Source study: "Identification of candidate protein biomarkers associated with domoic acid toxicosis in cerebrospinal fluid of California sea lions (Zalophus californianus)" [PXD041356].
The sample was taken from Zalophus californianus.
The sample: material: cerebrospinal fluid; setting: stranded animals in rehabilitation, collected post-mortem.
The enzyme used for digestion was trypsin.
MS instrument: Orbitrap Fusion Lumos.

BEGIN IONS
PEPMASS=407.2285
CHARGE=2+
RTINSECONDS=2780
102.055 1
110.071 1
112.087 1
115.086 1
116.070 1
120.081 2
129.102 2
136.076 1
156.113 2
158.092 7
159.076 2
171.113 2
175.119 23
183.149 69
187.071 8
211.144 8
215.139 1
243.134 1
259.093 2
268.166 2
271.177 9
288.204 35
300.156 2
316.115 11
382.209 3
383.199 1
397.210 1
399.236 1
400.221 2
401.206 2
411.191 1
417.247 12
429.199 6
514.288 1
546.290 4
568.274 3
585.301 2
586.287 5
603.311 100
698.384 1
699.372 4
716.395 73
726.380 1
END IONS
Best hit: PLGEELR - 0.99
Mods: none
Formula: C35H60N10O12
Error: +4.0 ppm
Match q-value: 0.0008
Protein match: Apolipoprotein A-I (APOA1, A0A6J2BWZ3)
Organism: Zalophus californianus
Precursor neutral mass: 812.442 Da
Cleavage: one end was not made by the enzyme
Marked peaks:
| m/z | ion |
|---|---|
| 603.311 | y5 |
| 716.395 | y6 |
| 183.149 | a2 |
| 288.204 | y2 |
| 175.119 | y1 |
| 417.247 | y3 |
| 316.115 | internal-GEE |
| 271.177 | y2-NH3 |
| 211.144 | b2 |
| 187.071 | internal-GE |
| 158.092 | y1-NH3 |
| 429.199 | internal-LGEE |
| 586.287 | y5-NH3 |
| 546.290 | y4 |
| 699.372 | y6-NH3 |
| 300.156 | internal-LGE |
| 159.076 | internal-GE-CO |
| 268.166 | b3 |
| 585.301 | y5-H2O |
| 400.221 | y3-NH3 |
| 259.093 | internal-EE |
| 171.113 | internal-LG |
| 243.134 | internal-EL |
| 112.087 | R-NH3 immonium |
| 698.384 | y6-H2O |
| 215.139 | internal-EL-CO |
| 102.055 | E immonium |
| 397.210 | b4 |
| 399.236 | y3-H2O |